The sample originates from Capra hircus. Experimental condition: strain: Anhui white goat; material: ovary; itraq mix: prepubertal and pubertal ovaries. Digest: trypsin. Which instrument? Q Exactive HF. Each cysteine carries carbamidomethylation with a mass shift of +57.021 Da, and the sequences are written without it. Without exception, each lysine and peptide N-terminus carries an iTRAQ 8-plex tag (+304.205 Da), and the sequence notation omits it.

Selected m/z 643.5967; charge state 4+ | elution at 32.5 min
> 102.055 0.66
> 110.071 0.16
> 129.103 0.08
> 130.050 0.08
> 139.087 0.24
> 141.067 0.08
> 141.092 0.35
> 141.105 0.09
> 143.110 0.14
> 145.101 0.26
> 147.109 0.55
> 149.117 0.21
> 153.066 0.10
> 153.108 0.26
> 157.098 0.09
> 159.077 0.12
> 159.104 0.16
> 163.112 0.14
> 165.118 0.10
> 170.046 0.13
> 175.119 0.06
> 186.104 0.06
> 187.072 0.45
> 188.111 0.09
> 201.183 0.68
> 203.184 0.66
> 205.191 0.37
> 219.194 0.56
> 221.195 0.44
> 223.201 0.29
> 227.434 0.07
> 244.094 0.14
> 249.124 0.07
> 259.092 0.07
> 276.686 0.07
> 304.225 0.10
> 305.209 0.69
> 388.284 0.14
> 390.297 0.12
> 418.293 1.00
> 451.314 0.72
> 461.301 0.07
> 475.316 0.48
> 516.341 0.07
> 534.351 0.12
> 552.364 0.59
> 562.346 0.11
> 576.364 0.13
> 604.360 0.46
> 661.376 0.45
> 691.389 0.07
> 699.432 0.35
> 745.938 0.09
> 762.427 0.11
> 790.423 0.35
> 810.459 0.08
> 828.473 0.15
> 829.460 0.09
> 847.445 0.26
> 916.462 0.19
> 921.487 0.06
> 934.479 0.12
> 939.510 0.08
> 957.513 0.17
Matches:
#1 LGEGEGSM[Oxidation]TKEEFTK 0.99
Molecular formula: C90[13C]21H183N26[15N]3O37S | Precursor mass error: -3.5 ppm | Intensity explained: 45% | Bond coverage: 13 of 14 | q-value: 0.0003 | From protein: Sorting nexin (SNX6, A0A452F2R6) | Residues: 110-124 | Measured neutral mass: 2570.358 Da
Ion assignments:
| m/z | ion |
|---|---|
| 451.314 | y_1 |
| 552.364 | y_2 |
| 276.686 | y_2++ |
| 699.432 | y_3 |
| 828.473 | y_4 |
| 957.513 | y_5 |
| 745.938 | y_7++ |
| 418.293 | b_1 |
| 475.316 | b_2 |
| 604.360 | b_3 |
| 661.376 | b_4 |
| 790.423 | b_5 |
| 847.445 | b_6 |
| 934.479 | b_7 |
| 534.351 | y_2-H2O |
| 810.459 | y_4-H2O |
| 939.510 | y_5-H2O |
| 916.462 | b_7-H2O |
| 390.297 | a_1 |
| 576.364 | a_3 |
| 762.427 | a_5 |
| 244.094 | int GEG |
| 691.389 | int KEE |
| 102.055 | Imm-E |